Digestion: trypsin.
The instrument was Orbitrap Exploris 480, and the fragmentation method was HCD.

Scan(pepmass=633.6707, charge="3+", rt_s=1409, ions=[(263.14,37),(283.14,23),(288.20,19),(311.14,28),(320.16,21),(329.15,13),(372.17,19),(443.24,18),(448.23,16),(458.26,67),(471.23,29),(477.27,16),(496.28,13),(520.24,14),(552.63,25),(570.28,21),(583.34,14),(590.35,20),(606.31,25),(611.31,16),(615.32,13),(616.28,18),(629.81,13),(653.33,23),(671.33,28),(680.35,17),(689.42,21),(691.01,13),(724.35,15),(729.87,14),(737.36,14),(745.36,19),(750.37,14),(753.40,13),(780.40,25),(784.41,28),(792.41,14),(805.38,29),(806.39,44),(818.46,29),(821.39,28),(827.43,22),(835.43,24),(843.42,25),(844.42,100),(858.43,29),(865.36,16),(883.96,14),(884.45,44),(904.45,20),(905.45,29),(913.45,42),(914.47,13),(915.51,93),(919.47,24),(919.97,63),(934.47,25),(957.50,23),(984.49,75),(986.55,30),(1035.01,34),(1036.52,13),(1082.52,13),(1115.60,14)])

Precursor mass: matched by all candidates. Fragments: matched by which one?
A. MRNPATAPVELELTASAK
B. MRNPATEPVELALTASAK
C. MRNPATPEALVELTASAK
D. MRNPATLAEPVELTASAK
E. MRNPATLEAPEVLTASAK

Which one? E, MRNPATLEAPEVLTASAK. Matched ions (b and y): 4 for A, 4 for B, 5 for C, 10 for D and 13 for E.

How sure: secure
Matched peaks:
477.27 → y5
590.35 → y6
689.42 → y7
818.46 → y8
915.51 → y9
458.26 → y9²⁺
986.55 → y10
1115.60 → y11
570.28 → b5
671.33 → b6
784.41 → b7
913.45 → b8
984.49 → b9
653.33 → b6-H2O
448.23 → b8-H2O²⁺
753.40 → b14-H2O²⁺